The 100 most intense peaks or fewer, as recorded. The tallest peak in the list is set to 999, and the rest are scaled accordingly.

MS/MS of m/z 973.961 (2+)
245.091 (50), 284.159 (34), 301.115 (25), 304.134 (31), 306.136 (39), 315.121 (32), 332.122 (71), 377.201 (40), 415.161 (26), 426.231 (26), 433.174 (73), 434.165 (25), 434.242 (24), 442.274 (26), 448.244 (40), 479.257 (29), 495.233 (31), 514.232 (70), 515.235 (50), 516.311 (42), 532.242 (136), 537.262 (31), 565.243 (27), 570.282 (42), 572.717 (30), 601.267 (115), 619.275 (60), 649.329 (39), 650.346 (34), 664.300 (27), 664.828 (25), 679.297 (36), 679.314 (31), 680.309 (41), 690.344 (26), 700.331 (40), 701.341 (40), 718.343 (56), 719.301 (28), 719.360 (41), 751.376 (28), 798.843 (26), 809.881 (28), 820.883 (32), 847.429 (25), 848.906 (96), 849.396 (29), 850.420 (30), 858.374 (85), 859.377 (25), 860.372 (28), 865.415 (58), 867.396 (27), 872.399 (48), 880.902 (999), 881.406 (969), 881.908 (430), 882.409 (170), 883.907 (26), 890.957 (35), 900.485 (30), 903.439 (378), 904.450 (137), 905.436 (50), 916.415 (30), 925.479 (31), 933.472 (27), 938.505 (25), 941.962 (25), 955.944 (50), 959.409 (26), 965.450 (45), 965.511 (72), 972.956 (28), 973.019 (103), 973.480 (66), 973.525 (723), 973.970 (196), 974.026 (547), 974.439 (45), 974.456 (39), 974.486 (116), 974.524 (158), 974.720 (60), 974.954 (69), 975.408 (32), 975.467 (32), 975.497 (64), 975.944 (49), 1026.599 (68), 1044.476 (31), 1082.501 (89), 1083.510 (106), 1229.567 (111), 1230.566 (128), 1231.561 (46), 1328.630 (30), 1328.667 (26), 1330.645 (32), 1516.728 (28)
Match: no reliable match
Neutral mass: 1945.907 Da

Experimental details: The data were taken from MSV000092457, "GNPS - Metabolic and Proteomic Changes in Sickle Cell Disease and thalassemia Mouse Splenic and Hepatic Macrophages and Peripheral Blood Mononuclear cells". Organism of origin: Mus musculus. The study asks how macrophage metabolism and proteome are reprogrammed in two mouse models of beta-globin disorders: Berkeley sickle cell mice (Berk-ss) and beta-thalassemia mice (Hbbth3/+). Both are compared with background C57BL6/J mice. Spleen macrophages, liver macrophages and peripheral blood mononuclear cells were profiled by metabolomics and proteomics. Experimental condition: material: spleen macrophages; health: beta-thalassemia; genotype: Hbbth3/+ (heterozygous beta1/beta2 globin deletion). Digestion enzyme: trypsin. Spectra were acquired on timsTOF Pro 2.